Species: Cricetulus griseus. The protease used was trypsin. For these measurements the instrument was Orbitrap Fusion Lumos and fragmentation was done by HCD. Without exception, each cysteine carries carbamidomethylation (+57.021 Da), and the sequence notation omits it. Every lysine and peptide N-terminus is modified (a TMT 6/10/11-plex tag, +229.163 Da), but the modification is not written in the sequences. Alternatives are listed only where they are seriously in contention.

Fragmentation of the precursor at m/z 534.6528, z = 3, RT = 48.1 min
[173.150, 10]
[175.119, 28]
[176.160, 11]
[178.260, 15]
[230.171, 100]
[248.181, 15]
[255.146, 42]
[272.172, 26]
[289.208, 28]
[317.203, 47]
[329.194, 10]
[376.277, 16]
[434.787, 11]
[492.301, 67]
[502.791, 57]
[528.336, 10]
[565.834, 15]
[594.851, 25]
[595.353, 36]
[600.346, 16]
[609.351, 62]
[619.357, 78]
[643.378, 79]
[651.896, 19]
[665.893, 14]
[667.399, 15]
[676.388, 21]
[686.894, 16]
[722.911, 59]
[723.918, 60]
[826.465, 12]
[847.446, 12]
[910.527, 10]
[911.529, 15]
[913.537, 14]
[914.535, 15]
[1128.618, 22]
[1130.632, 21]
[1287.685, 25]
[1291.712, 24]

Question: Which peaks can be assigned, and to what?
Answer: 175.119 y1; 272.172 y2; 619.357 y5; 594.851 y8²⁺; 643.378 y9²⁺; 317.203 b1; 434.787 b4²⁺; 492.301 b5²⁺; 565.834 b6²⁺; 609.351 b7²⁺; 665.893 b8²⁺; 255.146 y2-NH3; 600.346 b7-H2O²⁺; 289.208 a1; 667.399 int PPKD; 230.171 tag ion; 595.353 y8²⁺ iso1

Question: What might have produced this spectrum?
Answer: SPPKDFSIPR [almost certain, 99%]

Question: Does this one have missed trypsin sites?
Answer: No cut occurred after K4, so the count is 1.

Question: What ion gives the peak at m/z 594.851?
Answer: For m/z 594.851, the assignment is y8²⁺: the last 8 residues (PKDFSIPR), charge 2+.

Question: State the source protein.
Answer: Retinoic acid-induced protein 3 isoform X1 (Gprc5a, A0A9J7GH82), residues 360 to 369.